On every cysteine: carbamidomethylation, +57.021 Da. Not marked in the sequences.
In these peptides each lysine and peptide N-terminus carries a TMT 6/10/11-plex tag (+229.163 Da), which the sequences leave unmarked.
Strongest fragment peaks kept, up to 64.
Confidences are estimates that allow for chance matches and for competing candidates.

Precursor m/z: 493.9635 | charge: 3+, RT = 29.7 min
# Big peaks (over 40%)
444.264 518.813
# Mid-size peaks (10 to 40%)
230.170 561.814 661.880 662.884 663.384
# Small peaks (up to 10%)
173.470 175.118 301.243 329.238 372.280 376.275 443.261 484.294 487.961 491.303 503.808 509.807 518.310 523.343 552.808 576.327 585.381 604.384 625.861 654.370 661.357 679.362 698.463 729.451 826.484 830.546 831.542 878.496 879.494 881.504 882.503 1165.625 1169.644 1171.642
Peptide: none found
Precursor neutral mass: 1478.869 Da

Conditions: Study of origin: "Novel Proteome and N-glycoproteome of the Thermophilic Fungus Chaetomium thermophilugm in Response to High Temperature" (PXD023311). Species of origin: Thermochaetoides thermophila. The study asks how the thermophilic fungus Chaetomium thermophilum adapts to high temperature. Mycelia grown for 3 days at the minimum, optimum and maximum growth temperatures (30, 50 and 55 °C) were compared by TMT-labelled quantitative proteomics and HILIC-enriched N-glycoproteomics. Protease used: trypsin. Precursors were fragmented using HCD; instrument: Q Exactive Plus.